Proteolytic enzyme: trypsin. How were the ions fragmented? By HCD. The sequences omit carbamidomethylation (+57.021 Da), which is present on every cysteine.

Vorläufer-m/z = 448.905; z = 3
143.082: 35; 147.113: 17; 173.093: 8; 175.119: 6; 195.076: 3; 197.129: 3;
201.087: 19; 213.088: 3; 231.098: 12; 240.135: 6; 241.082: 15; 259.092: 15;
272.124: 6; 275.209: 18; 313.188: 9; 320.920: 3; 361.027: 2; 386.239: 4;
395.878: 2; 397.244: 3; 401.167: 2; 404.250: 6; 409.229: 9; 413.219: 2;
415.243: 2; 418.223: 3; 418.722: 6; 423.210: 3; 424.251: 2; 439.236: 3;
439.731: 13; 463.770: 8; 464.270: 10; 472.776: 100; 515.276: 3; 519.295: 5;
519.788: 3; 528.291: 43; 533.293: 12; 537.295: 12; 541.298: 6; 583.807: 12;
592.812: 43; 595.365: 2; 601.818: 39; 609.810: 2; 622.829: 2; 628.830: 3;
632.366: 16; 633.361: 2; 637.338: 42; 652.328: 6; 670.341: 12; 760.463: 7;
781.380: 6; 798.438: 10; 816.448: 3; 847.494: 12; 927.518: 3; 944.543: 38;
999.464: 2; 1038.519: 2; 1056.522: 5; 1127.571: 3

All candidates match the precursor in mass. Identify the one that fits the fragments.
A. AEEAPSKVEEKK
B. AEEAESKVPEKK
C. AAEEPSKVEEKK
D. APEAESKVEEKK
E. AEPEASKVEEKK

It is C, AAEEPSKVEEKK.

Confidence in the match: 99%
Peak assignments: b2+ (143.082), y1+ (147.113), internal AE-CO (173.093), internal AE (201.087), internal EE-CO (231.098), internal EE-H2O (241.082), internal EE (259.092), b3+ (272.124), y2+ (275.209), internal PSK (313.188), y3-H2O+ (386.239), b4+ (401.167), y3+ (404.250), y7-H2O++ (415.243), y7++ (424.251), y8-H2O++ (463.770), y8++ (472.776), y9-H2O++ (528.291), y4+ (533.293), y9++ (537.295), internal PSKVE (541.298), y10-H2O++ (592.812), y10++ (601.818), y11-NH3++ (628.830), y5+ (632.366), y11++ (637.338), internal PSKVEE (670.341), y6+ (760.463), y7+ (847.494), y8-NH3+ (927.518), y8+ (944.543)